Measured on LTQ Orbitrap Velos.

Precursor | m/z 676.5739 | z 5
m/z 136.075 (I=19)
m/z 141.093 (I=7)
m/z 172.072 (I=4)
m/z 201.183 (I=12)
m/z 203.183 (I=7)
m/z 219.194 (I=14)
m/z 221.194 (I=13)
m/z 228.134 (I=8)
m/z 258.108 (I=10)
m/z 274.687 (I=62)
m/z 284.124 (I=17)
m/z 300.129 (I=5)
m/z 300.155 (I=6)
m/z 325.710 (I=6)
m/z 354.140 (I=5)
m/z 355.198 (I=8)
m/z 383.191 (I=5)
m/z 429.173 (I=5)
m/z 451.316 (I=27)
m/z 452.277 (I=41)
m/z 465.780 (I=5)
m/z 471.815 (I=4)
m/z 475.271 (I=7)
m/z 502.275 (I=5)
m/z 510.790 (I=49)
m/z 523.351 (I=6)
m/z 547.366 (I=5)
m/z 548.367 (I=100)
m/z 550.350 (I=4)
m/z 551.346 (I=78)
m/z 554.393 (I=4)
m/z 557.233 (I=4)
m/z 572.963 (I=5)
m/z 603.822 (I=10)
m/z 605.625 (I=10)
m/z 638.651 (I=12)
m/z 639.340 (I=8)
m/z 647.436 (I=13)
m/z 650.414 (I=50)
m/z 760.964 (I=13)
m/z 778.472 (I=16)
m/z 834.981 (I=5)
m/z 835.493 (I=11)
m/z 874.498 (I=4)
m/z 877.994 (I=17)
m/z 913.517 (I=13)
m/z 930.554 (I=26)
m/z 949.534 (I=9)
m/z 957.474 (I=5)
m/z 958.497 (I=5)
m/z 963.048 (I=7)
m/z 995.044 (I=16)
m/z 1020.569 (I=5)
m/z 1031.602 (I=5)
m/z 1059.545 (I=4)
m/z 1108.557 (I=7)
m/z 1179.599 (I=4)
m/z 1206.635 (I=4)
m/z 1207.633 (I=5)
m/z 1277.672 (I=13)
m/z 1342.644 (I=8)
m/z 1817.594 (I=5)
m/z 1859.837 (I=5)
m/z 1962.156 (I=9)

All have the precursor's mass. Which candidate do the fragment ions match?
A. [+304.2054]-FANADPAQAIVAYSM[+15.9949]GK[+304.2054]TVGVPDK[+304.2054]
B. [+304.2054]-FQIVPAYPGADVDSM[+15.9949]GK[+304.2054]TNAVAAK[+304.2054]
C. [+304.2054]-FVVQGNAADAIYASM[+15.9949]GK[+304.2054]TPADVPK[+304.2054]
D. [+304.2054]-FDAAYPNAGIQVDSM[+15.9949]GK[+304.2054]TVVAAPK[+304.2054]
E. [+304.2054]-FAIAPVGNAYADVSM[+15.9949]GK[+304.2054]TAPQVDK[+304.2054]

It is C, [+304.2054]-FVVQGNAADAIYASM[+15.9949]GK[+304.2054]TPADVPK[+304.2054].

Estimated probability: 99%
Peaks accounted for:
136.075	Imm-Y
172.072	int GN
228.134	int VQ
258.108	int AAD
274.687	y2²⁺
284.124	int PAD
300.129	int QGN
300.155	int DAI
383.191	int PADV
451.316	y1
452.277	b1
465.780	y6²⁺
523.351	a2
548.367	y2
551.346	b2
647.436	y3
650.414	b3
760.964	y9²⁺
778.472	b4
835.493	b5
877.994	y11²⁺
913.517	y12²⁺
930.554	y6
949.534	b6
963.048	y13-CH4SO²⁺
995.044	y13²⁺
1020.569	b7
1031.602	y7
1206.635	b9
1207.633	b9+i
1277.672	b10